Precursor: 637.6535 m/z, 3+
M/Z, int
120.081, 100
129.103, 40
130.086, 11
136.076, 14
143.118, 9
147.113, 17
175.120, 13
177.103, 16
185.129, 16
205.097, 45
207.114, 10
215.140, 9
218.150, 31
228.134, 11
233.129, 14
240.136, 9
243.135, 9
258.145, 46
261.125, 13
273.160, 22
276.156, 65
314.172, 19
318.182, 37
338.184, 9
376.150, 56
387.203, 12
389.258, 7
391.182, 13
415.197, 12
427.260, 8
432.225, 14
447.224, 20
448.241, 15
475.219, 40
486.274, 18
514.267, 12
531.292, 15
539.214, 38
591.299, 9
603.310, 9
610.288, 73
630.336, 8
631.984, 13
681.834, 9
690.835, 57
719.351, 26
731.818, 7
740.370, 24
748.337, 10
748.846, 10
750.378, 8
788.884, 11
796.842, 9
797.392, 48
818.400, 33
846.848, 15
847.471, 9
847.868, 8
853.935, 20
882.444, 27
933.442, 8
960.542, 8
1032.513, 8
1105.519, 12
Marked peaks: 147.113 y(1), 276.156 y(2), 391.182 y(3), 690.835 y(12)(2+), 740.370 y(13)(2+), 797.392 y(14)(2+), 853.935 y(15)(2+), 882.444 y(16)(2+), 205.097 b(2), 318.182 b(3), 432.225 b(4), 531.292 b(5), 818.400 b(15)(2+), 129.103 y(1)-18, 130.086 y(1)-17, 258.145 y(2)-18, 681.834 y(12)-18(2+), 788.884 y(14)-17(2+), 415.197 b(4)-17, 514.267 b(5)-17, 630.336 b(12)-17(2+), 177.103 a(2), 631.984 parent-17(3+), 228.134 internal-LN, 120.081 F immonium
Top hit: FGLNVSSISRKSEDDEK
Confidence in the match: near certain, 99%
Close rivals: none close
Modifications: none
Molecular formula: C80H131N23O31
Calculated monoisotopic mass: 1909.9381 Da
Mass error: +0.3 ppm
Explained intensity: 52%
Cleavages seen: 8 of 16

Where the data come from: This sample is of Homo sapiens origin. Enzymatic digestion was performed using trypsin. Fragmentation: HCD.